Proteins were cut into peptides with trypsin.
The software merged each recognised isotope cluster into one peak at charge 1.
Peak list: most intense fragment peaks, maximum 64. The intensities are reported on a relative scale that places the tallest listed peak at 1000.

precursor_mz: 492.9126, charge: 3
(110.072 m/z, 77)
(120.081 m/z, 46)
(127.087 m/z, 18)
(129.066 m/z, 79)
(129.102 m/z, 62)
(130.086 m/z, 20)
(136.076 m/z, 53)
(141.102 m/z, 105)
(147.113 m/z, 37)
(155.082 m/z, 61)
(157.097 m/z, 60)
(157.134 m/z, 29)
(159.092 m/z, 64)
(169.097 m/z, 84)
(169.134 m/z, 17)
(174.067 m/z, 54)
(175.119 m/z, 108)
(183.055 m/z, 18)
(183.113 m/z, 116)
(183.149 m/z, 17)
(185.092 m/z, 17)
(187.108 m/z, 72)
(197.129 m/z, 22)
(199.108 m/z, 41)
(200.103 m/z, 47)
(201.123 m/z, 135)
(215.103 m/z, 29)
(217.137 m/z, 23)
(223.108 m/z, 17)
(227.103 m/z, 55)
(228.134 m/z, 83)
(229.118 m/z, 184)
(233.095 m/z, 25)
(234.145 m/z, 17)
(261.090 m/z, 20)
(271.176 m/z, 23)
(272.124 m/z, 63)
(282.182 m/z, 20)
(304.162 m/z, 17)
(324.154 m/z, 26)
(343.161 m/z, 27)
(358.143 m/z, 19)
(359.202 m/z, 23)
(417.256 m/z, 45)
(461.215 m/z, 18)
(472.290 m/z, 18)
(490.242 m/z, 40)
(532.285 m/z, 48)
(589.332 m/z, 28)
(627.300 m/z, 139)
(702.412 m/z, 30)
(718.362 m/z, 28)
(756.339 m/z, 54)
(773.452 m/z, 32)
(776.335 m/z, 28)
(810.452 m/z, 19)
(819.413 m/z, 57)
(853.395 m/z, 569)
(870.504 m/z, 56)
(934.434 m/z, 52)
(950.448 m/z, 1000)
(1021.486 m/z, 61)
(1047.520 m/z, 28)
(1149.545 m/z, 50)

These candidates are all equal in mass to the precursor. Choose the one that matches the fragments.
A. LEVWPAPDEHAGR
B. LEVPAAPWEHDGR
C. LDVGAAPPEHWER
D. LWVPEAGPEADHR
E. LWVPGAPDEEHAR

The peptide is LDVGAAPPEHWER (C).

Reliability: very strong
Peaks accounted for: 110.072 = H immonium, 129.066 = int(GA), 129.102 = int(VG-28), 141.102 = int(AP-28), 157.097 = int(VG), 159.092 = W immonium, 169.097 = int(AP), 175.119 = y1, 187.108 = int(DV-28), 199.108 = int(PE-28), 200.103 = int(GAA), 201.123 = a2, 215.103 = int(DV), 227.103 = int(PE), 228.134 = int(VGA), 229.118 = b2, 272.124 = int(DVG), 304.162 = y2, 324.154 = int(PPE), 343.161 = int(DVGA), 461.215 = int(PPEH), 490.242 = y3, 627.300 = y4, 756.339 = y5, 776.335 = int(PPEHWE), 853.395 = y6, 950.448 = y7, 1021.486 = y8, 1149.545 = y10